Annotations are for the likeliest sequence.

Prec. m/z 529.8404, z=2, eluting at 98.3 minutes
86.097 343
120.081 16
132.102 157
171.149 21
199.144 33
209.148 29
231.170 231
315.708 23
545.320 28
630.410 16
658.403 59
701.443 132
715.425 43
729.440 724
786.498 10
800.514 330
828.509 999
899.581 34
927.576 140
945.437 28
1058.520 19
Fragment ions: {"86.097": "immonium L/I", "120.081": "immonium F", "132.102": "y1", "171.149": "internal VV-CO", "199.144": "internal VV", "231.170": "y2", "545.320": "b4", "630.410": "a5", "658.403": "b5", "701.443": "a6", "729.440": "b6", "800.514": "a7", "828.509": "b7", "899.581": "a8", "927.576": "b8"}
Possible identities:
1. FRQIIAVVL, probability 99%
Mass error: +1.4 ppm
Matched intensity: 96%
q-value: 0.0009
Protein: GEL complex subunit OPTI (RAB5IF, Q9BUV8)
Residues: 48-56
Species: Homo sapiens
Precursor neutral mass: 1057.666 Da
Stretches of unproven order: F1-I4

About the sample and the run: organism=Homo sapiens. Sample details: material: lung tumor tissue; clinical group: non-small cell lung carcinoma; extract: MHC class I immunoprecipitation (W6/32), eluted peptides. Which protease was used? None; the peptides were measured undigested. The mass spectrometer used for acquisition was orbitrap.